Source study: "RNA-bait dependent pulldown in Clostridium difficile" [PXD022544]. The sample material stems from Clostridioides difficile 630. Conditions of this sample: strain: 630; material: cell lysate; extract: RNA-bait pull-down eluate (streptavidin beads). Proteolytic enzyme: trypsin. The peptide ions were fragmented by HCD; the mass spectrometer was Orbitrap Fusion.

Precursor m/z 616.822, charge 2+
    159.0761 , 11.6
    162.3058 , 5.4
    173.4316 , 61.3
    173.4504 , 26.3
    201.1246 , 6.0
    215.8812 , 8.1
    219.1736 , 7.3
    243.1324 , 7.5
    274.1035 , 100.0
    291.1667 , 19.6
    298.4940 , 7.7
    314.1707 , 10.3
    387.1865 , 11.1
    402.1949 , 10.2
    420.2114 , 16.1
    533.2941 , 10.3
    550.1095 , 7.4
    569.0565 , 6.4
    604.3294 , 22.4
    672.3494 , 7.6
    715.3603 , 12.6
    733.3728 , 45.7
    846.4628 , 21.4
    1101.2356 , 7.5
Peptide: TGDLIEALESGK (confidence 0.99)
Molecular formula: C52H89N13O21 | Calculated mass: 1231.6296 Da | Share of listed intensity explained: 66% | Backbone bonds with an ion: 8 of 11 | Measured neutral mass: 1231.629 Da
Peaks accounted for: y3 at 291.1667, y4 at 420.2114, y5 at 533.2941, y6 at 604.3294, y7 at 733.3728, y8 at 846.4628, b2 at 159.0761, b3 at 274.1035, b4 at 387.1865, y4-H2O at 402.1949, y7-H2O at 715.3603, int(IE) at 243.1324, int(IEA) at 314.1707